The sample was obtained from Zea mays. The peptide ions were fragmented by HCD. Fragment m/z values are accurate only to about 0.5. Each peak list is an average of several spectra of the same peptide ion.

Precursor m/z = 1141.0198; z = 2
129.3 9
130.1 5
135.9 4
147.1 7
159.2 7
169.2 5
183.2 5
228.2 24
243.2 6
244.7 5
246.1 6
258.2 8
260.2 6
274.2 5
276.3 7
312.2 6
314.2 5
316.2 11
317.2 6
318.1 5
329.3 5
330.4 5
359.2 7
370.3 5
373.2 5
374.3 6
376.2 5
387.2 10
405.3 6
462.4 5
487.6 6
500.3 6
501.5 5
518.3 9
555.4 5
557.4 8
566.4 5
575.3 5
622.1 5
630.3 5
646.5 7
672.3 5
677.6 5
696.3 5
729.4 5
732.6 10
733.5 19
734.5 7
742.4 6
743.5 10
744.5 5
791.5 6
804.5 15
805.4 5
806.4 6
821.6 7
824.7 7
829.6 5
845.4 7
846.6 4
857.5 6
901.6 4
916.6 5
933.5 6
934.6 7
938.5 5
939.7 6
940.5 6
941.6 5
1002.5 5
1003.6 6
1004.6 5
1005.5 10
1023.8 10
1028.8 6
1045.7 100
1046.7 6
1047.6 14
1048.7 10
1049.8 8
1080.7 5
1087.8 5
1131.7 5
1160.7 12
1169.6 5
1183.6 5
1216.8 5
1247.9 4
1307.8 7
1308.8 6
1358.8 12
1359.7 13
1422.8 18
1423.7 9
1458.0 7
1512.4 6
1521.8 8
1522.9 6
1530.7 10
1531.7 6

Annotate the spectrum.
* 129.3 = y1-H2O
* 228.2 = b2
* 258.2 = y2-H2O
* 276.3 = y2
* 359.2 = b3
* 387.2 = y3-H2O
* 405.3 = y3
* 500.3 = y4-H2O
* 518.3 = y4
* 557.4 = b5-NH3
* 646.5 = y5
* 672.3 = b6-NH3
* 733.5 = y6
* 734.5 = y6 isotope
* 742.4 = b7-H2O
* 743.5 = b7-NH3
* 744.5 = b7-NH3 isotope
* 804.5 = y7
* 805.4 = y7 isotope
* 933.5 = y8
* 1047.6 = y9
* 1048.7 = y9 isotope
* 1160.7 = y10
* 1307.8 = y11
* 1308.8 = y11 isotope
* 1422.8 = y12
* 1423.7 = y12 isotope
* 1521.8 = y13
* 1522.9 = y13 isotope
* 1530.7 = b14-H2O

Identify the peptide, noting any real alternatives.
LNMQSDAVDM(ox)LNEASQLEEK, almost certain, 99%

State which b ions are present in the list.
b2 and b3.

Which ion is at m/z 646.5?
The peak at m/z 646.5 belongs to y5, i.e. the last 5 residues (QLEEK), charge 1+.

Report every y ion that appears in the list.
y2, y3, y4, y5, y6, y7, y8, y9, y10, y11, y12 and y13.